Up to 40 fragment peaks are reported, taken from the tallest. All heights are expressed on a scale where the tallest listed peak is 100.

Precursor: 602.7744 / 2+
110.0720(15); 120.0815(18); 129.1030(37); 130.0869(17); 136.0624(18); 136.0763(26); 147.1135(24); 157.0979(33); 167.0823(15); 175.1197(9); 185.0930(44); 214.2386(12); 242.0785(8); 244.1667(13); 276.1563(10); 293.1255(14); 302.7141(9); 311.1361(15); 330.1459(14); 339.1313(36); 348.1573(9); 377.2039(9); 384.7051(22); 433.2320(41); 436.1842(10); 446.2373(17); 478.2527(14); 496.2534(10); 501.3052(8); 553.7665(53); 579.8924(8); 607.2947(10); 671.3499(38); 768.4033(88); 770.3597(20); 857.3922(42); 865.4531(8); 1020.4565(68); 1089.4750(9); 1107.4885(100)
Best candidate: PSYSYETTEK
Posterior probability: 0.99
Formula: C53H77N11O21; Calculated monoisotopic mass: 1203.5295 Da; Error: +3.9 ppm; Explained intensity: 52%; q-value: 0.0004; Peptide ends: one end was not made by the enzyme
Fragment ions: 147.1135 y1, 276.1563 y2, 377.2039 y3, 478.2527 y4, 607.2947 y5, 770.3597 y6, 857.3922 y7, 1020.4565 y8, 1107.4885 y9, 185.0930 b2, 348.1573 b3, 129.1030 y1-H2O, 130.0869 y1-NH3, 1089.4750 y9-H2O, 167.0823 b2-H2O, 330.1459 b3-H2O, 157.0979 a2, 136.0763 imm(Y)

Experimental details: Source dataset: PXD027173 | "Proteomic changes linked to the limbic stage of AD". The material is from Homo sapiens. Recorded for this sample: material: brain tissue, perirhinal cortex; clinical group: Alzheimer's disease (Braak stage III-IV); extract: Fe(III)-IMAC phosphopeptide enrichment. Peptides were generated by digestion with trypsin. Peptides were fragmented with HCD and the spectra were recorded on Q Exactive HF.